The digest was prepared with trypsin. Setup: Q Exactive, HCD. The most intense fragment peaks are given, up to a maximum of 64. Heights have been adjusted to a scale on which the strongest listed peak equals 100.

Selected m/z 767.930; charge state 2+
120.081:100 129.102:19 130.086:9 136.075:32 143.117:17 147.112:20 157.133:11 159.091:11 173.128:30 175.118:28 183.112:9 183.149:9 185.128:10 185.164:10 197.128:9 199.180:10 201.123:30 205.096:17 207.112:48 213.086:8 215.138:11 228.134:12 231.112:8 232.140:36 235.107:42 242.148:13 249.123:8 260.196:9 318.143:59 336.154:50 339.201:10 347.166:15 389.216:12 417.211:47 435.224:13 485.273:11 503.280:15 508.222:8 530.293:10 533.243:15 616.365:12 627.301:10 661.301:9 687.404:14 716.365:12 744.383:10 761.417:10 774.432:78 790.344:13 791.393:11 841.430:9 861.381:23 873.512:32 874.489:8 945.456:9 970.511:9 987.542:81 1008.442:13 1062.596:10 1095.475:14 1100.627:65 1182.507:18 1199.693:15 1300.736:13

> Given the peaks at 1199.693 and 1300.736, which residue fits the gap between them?
The residue mass of threonine (T) is 101.048, which matches the gap of 101.043.

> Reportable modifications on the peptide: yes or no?
None.

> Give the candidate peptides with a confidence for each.
- SFTVLNVSALNEIK: 0.99

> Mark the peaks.
F immonium = 120.081, y(1)-18 = 129.102, y(1)-17 = 130.086, y(1) = 147.112, internal-AL-28 = 157.133, internal-TV-28 = 173.128, internal-TV-18 = 183.112, internal-AL = 185.128, internal-TV = 201.123, a(2) = 207.112, internal-LN = 228.134, internal-FT-18 = 231.112, b(2) = 235.107, internal-FT = 249.123, y(2) = 260.196, b(3)-18 = 318.143, b(3) = 336.154, b(4)-18 = 417.211, b(4) = 435.224, y(4)-18 = 485.273, y(4) = 503.280, b(5)-18 = 530.293, y(5) = 616.365, y(6) = 687.404, b(7)-17 = 744.383, b(7) = 761.417, y(7) = 774.432, y(9)-17 = 970.511, y(9) = 987.542, y(10) = 1100.627, y(11) = 1199.693, y(12) = 1300.736

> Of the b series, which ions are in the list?
b2, b3, b4 and b7.

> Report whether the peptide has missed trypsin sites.
No missed sites.

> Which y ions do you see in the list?
y1, y2, y4, y5, y6, y7, y9, y10, y11 and y12.

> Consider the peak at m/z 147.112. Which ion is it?
The peak at m/z 147.112 is y(1): the last residue (K), charge 1+.